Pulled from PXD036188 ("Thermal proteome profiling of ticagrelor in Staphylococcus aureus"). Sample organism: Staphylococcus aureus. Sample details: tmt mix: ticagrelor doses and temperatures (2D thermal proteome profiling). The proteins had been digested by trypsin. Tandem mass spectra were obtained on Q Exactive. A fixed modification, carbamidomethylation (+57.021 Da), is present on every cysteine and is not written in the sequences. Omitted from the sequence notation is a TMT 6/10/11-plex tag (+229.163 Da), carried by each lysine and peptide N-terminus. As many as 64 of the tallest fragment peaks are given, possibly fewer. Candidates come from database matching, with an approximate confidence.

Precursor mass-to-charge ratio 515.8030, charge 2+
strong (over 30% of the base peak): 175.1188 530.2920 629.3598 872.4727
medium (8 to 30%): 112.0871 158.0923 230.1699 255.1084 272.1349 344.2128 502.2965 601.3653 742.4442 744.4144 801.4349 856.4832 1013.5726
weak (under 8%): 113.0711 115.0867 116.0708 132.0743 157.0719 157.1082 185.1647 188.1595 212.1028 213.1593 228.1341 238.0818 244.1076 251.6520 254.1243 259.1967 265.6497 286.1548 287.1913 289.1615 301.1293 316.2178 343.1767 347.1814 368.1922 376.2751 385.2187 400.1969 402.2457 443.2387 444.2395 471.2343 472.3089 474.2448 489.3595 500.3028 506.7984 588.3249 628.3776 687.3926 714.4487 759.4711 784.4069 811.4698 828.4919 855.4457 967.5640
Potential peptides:
#1 GGWVLNR, very high, 99%
Modified residues: only the fixed ones; Calculated monoisotopic mass: 1029.5923 Da; Intensity explained: 73%; Neutral mass: 1029.591 Da; Stretches of unproven order: none
Peak identities: 112.0871 [imm. R-NH3], 157.1082 [y1-H2O+], 158.0923 [y1-NH3+], 175.1188 [y1+], 185.1647 [internal VL-CO], 213.1593 [internal VL], 228.1341 [internal LN], 230.1699 [tag ion], 244.1076 [internal GW], 259.1967 [a1+], 272.1349 [y2-NH3+], 286.1548 [internal WV], 287.1913 [b1+], 289.1615 [y2+], 316.2178 [a2+], 343.1767 [internal GWV], 344.2128 [b2+], 385.2187 [y3-NH3+], 402.2457 [y3+], 502.2965 [a3+], 506.7984 [p-H2O++], 530.2920 [b3+], 601.3653 [a4+], 629.3598 [b4+], 687.3926 [y5+], 714.4487 [a5+], 742.4442 [b5+], 744.4144 [y6+], 828.4919 [a6+], 856.4832 [b6+]